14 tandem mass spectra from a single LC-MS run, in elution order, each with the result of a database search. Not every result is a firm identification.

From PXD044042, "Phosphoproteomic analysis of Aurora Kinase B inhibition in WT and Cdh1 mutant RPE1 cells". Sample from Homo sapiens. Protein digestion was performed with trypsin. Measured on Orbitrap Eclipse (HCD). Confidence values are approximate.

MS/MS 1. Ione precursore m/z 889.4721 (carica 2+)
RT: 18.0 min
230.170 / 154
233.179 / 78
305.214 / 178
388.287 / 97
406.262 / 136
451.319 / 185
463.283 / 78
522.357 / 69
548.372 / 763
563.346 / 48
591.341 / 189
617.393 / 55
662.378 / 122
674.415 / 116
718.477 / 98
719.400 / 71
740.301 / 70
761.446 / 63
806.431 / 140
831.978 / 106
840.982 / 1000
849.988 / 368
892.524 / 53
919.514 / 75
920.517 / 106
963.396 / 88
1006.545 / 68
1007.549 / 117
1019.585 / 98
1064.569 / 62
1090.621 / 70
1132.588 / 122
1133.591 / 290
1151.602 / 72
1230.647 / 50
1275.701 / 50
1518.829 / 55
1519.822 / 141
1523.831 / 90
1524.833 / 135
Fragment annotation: no ion series assigned
Interpretation: no confident match

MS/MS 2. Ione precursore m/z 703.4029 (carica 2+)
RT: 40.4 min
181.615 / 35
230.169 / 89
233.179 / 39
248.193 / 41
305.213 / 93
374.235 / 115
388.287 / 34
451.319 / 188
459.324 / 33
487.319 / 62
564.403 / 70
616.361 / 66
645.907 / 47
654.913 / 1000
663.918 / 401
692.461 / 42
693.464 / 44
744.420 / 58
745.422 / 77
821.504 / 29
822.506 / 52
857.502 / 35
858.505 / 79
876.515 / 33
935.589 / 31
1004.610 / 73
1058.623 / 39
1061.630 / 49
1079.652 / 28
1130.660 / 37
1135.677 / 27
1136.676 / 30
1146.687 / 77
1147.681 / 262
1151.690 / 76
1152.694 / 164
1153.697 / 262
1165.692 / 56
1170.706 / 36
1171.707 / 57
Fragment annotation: 305.213 [cleaved tag]; 451.319 [y1]; 487.319 [b2-H3PO4]; 564.403 [y2]; 616.361 [b3-H3PO4]; 692.461 [y4]; 744.420 [b5-H3PO4]; 821.504 [y5]; 857.502 [b6-H3PO4]
Interpretation: [TMTpro]-T[Phospho]VEGALK[TMTpro] (0.90)
Protein match: MICOS complex subunit MIC60 (IMMT, Q16891)

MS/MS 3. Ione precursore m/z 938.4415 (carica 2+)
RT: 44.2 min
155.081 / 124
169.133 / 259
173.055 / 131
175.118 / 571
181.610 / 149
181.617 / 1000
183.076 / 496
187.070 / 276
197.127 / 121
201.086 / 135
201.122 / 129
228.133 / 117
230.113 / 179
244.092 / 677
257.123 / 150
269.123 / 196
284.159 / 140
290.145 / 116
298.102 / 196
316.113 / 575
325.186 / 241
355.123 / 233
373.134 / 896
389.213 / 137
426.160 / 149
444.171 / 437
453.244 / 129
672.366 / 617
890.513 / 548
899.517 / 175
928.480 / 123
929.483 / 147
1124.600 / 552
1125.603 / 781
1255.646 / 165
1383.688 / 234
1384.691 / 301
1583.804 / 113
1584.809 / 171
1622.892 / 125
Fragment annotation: no ion series assigned
Interpretation: no peptide assigned

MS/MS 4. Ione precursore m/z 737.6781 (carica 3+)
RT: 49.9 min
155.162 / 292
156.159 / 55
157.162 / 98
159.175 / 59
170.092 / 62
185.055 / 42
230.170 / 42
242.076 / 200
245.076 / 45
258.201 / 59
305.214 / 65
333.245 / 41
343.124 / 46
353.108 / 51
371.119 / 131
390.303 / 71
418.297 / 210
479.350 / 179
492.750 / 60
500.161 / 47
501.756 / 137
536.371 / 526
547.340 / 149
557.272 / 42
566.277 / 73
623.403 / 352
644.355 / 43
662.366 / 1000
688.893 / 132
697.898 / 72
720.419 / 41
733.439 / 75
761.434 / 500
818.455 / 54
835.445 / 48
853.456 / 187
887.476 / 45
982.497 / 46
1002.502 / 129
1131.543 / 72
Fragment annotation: no ion series assigned
Interpretation: none found

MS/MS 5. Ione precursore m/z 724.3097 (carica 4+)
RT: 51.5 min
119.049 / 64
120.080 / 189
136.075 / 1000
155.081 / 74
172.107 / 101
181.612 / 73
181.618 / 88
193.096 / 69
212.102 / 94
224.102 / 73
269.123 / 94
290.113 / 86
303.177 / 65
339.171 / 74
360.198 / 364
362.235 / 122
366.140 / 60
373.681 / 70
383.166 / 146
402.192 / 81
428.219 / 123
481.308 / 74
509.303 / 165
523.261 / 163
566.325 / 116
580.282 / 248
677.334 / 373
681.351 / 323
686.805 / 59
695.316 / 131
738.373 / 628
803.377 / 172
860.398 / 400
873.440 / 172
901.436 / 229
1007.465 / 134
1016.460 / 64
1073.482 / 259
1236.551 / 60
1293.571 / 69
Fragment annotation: no ion series assigned
Interpretation: unknown

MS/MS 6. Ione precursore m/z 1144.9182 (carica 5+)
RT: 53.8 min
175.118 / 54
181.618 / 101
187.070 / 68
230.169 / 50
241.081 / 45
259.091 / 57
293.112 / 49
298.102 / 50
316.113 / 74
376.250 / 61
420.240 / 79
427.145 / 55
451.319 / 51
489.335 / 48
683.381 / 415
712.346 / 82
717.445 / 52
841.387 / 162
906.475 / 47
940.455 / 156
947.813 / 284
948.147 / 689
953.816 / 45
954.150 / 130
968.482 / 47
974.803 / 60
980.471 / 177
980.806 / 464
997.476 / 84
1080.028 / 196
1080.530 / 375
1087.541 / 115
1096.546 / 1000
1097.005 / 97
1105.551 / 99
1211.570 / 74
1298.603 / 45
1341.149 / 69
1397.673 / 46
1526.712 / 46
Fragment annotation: no ion series assigned
Interpretation: unidentified

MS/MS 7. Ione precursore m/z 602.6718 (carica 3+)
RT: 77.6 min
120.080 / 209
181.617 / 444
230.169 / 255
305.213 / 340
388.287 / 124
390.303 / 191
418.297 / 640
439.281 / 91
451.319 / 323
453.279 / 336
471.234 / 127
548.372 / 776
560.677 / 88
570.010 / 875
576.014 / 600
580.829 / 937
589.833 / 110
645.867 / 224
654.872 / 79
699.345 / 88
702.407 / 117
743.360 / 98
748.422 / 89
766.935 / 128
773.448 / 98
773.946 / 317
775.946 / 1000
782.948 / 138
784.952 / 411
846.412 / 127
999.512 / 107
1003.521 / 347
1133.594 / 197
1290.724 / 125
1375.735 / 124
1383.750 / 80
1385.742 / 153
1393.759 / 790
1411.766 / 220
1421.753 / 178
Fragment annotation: 120.080 [imm(F)]; 305.213 [cleaved tag]; 390.303 [a1]; 418.297 [b1]; 451.319 [y1]; 453.279 [b5^2+]; 548.372 [y2]; 570.010 [precursor-H3PO4^3+]; 580.829 [b7-H3PO4^2+]; 645.867 [y8-H3PO4^2+]; 1290.724 [y8-H3PO4]
Interpretation: [TMTpro]-LPSFRWS[Phospho]PK[TMTpro] (0.65)

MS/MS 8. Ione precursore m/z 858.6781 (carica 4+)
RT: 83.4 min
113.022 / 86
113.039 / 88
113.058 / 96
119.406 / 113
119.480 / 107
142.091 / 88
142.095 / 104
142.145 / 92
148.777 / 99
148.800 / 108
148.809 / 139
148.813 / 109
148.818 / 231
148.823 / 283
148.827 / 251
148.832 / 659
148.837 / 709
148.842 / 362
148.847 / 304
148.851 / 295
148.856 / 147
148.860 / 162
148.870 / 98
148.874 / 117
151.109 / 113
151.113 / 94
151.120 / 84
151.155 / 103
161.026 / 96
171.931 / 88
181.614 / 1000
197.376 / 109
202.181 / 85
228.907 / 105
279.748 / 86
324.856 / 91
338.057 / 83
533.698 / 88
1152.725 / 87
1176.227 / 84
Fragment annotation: no ion series assigned
Interpretation: no confident match

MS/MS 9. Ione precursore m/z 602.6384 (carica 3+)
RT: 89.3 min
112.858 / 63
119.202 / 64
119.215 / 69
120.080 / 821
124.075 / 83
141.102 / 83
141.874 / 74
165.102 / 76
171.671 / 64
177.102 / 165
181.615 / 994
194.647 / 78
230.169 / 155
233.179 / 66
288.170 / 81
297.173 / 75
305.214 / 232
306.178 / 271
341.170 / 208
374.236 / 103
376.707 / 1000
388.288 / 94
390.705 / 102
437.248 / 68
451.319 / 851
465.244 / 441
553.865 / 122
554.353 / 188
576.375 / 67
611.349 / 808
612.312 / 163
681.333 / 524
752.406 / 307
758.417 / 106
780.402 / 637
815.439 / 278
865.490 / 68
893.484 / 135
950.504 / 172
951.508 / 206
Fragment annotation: 120.080 [imm(F)]; 305.214 [cleaved tag]; 306.178 [y2^2+]; 437.248 [a1]; 451.319 [y1]; 465.244 [b1]; 611.349 [y2]; 612.312 [b2]; 681.333 [b3-H3PO4]; 758.417 [y3]; 780.402 [b4-H3PO4]; 815.439 [y4]; 893.484 [b5-H3PO4]; 950.504 [b6-H3PO4]; 951.508 [b6-H3PO4 iso1]
Interpretation: [TMTpro]-C[Carbamidomethyl]FS[Phospho]VLGFC[Carbamidomethyl]K[TMTpro] (0.99)
Protein match: X-ray repair cross-complementing protein 5 (XRCC5, P13010)

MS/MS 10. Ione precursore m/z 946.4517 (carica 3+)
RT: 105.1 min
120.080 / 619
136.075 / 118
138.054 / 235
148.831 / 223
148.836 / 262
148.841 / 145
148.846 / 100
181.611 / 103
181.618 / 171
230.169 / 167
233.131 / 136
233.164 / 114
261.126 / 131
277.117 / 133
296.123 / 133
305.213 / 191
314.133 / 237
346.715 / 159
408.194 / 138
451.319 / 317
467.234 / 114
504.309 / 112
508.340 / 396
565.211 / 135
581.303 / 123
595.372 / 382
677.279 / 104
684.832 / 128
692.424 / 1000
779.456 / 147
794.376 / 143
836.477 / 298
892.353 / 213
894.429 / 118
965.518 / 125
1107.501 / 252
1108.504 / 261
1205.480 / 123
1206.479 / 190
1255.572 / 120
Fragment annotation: no ion series assigned
Interpretation: no confident match

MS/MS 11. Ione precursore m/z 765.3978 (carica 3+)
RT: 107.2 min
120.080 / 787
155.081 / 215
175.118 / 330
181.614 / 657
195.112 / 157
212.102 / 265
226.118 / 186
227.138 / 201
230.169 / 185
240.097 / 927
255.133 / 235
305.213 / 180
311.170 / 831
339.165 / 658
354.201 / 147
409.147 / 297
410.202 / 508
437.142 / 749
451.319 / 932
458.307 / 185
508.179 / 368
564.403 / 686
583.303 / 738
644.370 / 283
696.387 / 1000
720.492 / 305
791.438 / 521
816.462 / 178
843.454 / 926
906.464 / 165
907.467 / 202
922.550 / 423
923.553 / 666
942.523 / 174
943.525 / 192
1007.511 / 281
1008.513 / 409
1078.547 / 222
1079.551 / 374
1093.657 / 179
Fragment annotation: no ion series assigned
Interpretation: none found

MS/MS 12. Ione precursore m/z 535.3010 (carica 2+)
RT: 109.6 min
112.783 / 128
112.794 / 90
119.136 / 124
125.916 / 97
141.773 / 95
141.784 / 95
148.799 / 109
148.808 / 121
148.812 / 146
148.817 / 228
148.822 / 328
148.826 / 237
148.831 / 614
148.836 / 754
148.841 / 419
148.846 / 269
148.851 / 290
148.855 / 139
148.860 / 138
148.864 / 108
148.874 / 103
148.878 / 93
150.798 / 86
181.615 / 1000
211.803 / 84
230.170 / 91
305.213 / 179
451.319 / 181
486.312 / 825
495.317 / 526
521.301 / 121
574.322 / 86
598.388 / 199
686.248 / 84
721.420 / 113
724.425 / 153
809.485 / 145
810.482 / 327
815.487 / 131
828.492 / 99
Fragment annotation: no ion series assigned
Interpretation: no confident match

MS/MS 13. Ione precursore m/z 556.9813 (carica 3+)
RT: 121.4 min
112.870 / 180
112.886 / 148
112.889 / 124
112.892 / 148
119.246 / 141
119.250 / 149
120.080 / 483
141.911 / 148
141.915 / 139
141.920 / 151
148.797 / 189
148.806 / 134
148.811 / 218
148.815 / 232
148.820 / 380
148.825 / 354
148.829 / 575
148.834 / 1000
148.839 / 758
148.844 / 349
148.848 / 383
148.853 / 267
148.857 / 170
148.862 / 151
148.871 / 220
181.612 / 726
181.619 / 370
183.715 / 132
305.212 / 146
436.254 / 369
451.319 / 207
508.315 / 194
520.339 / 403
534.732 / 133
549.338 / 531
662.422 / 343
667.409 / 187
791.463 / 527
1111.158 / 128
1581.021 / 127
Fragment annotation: 120.080 [imm(F)]; 305.212 [cleaved tag]; 436.254 [b1]; 451.319 [y1]; 520.339 [y2-H3PO4]; 549.338 [b2]; 662.422 [b3]; 667.409 [y3-H3PO4]; 791.463 [b4]
Interpretation: [TMTpro]-MILELFS[Phospho]K[TMTpro] (0.98)
Protein match: Glutathione S-transferase omega-1 (GSTO1, P78417)

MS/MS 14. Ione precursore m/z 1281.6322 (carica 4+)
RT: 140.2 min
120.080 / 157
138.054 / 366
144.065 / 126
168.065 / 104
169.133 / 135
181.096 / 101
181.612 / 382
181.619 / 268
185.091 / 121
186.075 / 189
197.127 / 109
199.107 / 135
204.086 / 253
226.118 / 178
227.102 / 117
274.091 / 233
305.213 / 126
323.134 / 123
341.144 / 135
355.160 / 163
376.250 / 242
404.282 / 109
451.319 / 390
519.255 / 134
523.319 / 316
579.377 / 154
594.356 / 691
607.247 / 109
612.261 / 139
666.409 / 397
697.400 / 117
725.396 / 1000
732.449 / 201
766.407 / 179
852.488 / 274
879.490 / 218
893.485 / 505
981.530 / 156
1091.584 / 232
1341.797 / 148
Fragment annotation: no ion series assigned
Interpretation: no peptide assigned